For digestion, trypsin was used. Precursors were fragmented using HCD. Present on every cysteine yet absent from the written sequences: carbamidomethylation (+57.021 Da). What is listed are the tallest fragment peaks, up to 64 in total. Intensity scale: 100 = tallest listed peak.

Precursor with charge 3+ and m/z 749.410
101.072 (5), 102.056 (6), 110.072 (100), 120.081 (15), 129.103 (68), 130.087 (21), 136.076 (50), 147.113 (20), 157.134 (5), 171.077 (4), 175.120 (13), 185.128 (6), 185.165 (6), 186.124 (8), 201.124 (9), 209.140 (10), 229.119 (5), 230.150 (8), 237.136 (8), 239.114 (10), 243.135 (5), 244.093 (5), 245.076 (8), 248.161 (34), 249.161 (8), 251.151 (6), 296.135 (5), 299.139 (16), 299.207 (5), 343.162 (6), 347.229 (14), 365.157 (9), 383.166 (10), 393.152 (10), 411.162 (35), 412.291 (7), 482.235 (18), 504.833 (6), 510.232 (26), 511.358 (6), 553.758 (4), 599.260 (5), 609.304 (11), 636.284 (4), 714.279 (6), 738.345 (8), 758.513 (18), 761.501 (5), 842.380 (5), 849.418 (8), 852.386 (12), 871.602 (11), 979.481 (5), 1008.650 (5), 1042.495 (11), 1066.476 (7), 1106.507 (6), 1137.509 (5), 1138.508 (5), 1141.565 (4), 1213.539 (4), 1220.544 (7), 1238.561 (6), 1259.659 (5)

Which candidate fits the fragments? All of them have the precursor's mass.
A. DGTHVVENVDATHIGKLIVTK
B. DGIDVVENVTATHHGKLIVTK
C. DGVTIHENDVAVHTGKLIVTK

The answer is A.

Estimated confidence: confident
Explained peaks: E immonium = 102.056 | H immonium = 110.072 | y(1)-H2O = 129.103 | y(1)-NH3 = 130.087 | y(1) = 147.113 | int(GK) = 186.124 | int(VT) = 201.124 | int(HV-CO) = 209.140 | int(VE) = 229.119 | y(2)-H2O = 230.150 | int(HV) = 237.136 | int(TH) = 239.114 | int(EN) = 244.093 | y(2) = 248.161 | int(HI) = 251.151 | int(GTH) = 296.135 | int(IGK) = 299.207 | int(VEN) = 343.162 | y(3) = 347.229 | a(4) = 383.166 | b(4)-H2O = 393.152 | b(4) = 411.162 | int(IGKL) = 412.291 | a(5) = 482.235 | y(9)++ = 504.833 | b(5) = 510.232 | b(6) = 609.304 | b(7) = 738.345 | y(7) = 758.513 | b(8) = 852.386 | y(8) = 871.602 | y(9) = 1008.650 | b(10) = 1066.476 | b(11) = 1137.509 | b(11) isotope = 1138.508 | b(12)-H2O = 1220.544 | b(12) = 1238.561